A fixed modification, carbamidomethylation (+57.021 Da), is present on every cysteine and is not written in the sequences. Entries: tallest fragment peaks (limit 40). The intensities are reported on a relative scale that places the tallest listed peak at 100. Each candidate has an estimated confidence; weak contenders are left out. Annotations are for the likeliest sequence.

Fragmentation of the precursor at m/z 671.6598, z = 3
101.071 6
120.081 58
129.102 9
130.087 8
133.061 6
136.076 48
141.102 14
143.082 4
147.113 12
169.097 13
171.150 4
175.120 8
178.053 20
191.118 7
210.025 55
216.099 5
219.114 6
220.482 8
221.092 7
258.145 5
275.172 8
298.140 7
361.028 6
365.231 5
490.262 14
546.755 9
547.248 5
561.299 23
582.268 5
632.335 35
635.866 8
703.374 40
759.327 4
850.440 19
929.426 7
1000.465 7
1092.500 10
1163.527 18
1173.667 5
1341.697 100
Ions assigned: y1 +K at 147.113, y2 +Q at 275.172, y4 +SQ at 490.262, y5 +A at 561.299, y6 +A at 632.335, y7 +A at 703.374, y8 +F at 850.440, b2 +YG at 221.092, b9 at 1092.500, b9²⁺ at 546.755, b10 +A at 1163.527, b10²⁺ at 582.268, y1-H2O at 129.102, y1-NH3 at 130.087, y2-NH3 at 258.145, int(AA) at 143.082, int(AF-CO) at 191.118, int(SQ) at 216.099, int(AF) at 219.114, imm. Q at 101.071, imm. F at 120.081, imm. Y at 136.076
Rank 1: YGLTREEQDAFAAASQQK
Confidence: 0.99
Modified residues: none
Mass error: -1.2 ppm
Backbone bonds with an ion: 9 of 17
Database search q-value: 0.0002
Neutral mass: 2011.958 Da
Order not shown by the fragments: Y1-G2, L3-D9, S15-Q16

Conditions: The digestion used trypsin. The instrument used was Orbitrap Fusion. Peaks come from MaxQuant's processed lists, in which most multiply charged fragments are given as 1+.